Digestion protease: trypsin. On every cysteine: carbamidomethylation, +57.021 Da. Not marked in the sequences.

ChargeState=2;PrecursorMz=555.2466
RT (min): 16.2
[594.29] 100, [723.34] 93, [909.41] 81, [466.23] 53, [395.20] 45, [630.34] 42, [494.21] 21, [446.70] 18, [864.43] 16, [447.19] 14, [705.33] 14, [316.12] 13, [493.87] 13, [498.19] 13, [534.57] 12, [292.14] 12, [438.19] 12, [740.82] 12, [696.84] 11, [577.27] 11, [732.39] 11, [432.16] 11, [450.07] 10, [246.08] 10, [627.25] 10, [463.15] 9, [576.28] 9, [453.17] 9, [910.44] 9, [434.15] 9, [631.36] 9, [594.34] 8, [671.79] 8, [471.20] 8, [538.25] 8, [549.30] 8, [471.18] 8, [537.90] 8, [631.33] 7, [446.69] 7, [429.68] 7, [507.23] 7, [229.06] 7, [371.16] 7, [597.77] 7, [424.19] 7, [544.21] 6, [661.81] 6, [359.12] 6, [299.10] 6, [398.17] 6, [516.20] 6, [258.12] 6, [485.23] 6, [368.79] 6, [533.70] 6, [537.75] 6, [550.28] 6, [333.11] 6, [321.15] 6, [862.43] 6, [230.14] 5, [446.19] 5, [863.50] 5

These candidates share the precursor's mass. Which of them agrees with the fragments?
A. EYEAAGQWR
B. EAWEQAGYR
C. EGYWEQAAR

B: EAWEQAGYR.

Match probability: 99%
What each peak is:
395.20 y3 +GYR
466.23 y4 +A
594.29 y5 +Q
723.34 y6 +E
909.41 y7 +W
516.20 b4
321.15 y2-NH3
577.27 y5-NH3
705.33 y6-H2O
446.70 y7-NH3 2+
258.12 internal AW